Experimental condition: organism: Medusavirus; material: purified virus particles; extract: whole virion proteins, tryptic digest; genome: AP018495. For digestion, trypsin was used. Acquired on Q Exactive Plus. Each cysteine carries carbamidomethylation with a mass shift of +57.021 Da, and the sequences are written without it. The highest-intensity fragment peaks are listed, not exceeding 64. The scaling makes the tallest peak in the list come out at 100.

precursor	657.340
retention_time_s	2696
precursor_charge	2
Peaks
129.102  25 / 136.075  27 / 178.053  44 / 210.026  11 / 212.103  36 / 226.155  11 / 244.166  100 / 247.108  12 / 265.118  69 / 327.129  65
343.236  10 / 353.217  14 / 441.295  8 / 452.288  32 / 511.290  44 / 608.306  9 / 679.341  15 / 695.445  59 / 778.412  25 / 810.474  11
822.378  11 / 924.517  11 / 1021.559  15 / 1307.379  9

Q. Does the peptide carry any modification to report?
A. None to report.

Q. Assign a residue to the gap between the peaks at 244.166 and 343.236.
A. The spacing comes out at 99.070. That corresponds to valine (V), residue mass 99.068.

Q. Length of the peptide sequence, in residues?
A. The peptide has 12 residues.

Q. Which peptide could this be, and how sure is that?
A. EYPNDPALAVPK (confidence 0.99)

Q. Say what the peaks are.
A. 129.102 (y1-H2O); 136.075 (immonium Y); 212.103 (internal-PN); 226.155 (y2-H2O); 244.166 (y2); 265.118 (a2); 327.129 (internal-PND); 343.236 (y3); 353.217 (internal-PALA); 452.288 (internal-PALAV); 511.290 (y10²⁺); 608.306 (internal-PNDPAL); 695.445 (y7); 810.474 (y8); 924.517 (y9); 1021.559 (y10)

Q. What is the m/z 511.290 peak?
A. At m/z 511.290 the ion is y10²⁺, which denotes the last 10 residues (PNDPALAVPK), charge 2+.

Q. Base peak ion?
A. The peak at m/z 244.166 comes from y2, that is, the last 2 residues (PK), charge 1+.

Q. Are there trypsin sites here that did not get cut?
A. No, none.